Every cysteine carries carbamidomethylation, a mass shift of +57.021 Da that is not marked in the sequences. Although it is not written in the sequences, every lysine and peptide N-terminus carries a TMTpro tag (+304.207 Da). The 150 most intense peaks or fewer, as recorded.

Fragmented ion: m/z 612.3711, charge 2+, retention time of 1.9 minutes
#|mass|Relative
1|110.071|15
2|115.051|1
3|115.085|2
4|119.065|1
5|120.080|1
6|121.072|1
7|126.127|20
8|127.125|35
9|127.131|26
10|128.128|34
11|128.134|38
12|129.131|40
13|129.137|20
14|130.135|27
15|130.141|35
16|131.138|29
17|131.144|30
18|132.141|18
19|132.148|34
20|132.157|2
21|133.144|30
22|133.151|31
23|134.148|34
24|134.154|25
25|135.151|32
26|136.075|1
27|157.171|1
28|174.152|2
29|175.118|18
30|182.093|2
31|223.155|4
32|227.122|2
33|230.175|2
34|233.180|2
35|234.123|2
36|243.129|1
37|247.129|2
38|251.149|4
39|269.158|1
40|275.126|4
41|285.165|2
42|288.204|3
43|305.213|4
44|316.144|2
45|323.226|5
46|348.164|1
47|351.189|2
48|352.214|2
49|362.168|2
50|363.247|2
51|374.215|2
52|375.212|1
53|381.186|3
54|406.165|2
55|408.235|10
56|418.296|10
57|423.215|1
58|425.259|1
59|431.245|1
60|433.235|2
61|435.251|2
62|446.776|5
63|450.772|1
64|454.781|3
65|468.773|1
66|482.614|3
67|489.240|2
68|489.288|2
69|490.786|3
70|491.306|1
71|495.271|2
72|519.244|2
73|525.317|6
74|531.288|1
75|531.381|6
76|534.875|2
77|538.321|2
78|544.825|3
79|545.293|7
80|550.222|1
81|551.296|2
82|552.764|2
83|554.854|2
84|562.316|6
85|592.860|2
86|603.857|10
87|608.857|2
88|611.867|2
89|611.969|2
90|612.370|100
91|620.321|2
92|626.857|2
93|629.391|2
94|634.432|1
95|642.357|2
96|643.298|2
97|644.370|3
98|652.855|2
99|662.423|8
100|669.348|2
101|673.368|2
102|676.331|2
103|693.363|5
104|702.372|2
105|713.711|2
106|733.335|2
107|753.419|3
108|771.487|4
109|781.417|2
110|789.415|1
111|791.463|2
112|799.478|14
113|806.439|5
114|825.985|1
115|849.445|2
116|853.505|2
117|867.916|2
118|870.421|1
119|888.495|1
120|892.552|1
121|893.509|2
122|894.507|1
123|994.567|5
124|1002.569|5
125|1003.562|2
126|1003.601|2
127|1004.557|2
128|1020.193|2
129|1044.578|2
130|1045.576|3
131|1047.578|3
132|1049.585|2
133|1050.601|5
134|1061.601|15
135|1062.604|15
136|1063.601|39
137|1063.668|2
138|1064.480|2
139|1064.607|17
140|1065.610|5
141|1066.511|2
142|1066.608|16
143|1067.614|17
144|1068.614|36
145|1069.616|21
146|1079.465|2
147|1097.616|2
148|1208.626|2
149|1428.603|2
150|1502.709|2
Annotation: 110.071 is H immonium, 126.127 is reporter ion, 127.125 is reporter ion, 127.131 is reporter ion, 128.128 is reporter ion, 128.134 is reporter ion, 129.131 is reporter ion, 129.137 is reporter ion, 130.135 is reporter ion, 130.141 is reporter ion, 131.138 is reporter ion, 131.144 is reporter ion, 132.141 is reporter ion, 132.148 is reporter ion, 133.144 is reporter ion, 133.151 is reporter ion, 134.148 is reporter ion, 134.154 is reporter ion, 135.151 is reporter ion, 175.118 is y_1, 288.204 is y_2, 305.213 is intact tag, 406.165 is internal MHH, 408.235 is y_3-NH3, 418.296 is b_1, 425.259 is y_3, 468.773 is b_5++, 519.244 is internal LMHH, 525.317 is b_6++, 531.381 is b_2, 545.293 is y_4-NH3, 562.316 is y_4, 603.857 is prec-NH3++, 612.370 is prec++, 634.432 is a_3, 662.423 is b_3, 676.331 is y_5-NH3, 693.363 is y_5, 771.487 is a_4, 789.415 is y_6-NH3, 799.478 is b_4, 806.439 is y_6
Call: LLMHHIR, fairly high
Modified residues: only the fixed ones | Precursor mass error: -1.4 ppm | Bonds covered: 6 of 6 | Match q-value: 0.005 | Organism: Homo sapiens | Measured neutral mass: 1222.728 Da

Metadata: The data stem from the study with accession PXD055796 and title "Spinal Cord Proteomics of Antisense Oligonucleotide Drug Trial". Sample species: Homo sapiens. Recorded for this sample: run type: fraction series; material: spinal cord tissue; extract: high-pH reversed-phase peptide fraction; fraction: 24. Digest: trypsin. Precursors were fragmented using HCD; instrument: Orbitrap Astral.